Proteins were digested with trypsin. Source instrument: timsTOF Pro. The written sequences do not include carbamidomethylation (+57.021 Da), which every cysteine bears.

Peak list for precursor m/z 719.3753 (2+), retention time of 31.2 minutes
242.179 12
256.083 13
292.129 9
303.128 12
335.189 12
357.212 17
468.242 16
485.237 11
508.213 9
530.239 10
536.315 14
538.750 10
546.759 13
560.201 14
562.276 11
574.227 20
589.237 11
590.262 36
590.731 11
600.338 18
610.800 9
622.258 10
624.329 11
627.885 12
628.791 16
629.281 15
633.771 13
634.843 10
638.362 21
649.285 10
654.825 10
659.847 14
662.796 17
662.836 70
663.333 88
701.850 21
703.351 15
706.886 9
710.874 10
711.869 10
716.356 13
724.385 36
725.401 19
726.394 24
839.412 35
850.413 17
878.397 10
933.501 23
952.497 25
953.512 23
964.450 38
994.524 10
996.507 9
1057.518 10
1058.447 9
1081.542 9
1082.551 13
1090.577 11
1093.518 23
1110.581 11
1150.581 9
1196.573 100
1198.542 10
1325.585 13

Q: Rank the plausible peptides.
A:
1. IKN[+0.9840]EIDSTLTFR 99%

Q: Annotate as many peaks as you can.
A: y10 (1196.57) | y11^2 M+1 (663.33) | y11^2 (662.84) | y6 (724.39) | y7 (839.41) | y8 (952.50) | b3 (357.21) | b4-18 (468.24) | y4 (536.32) | p-17^2 (710.87) | y9 (1081.54)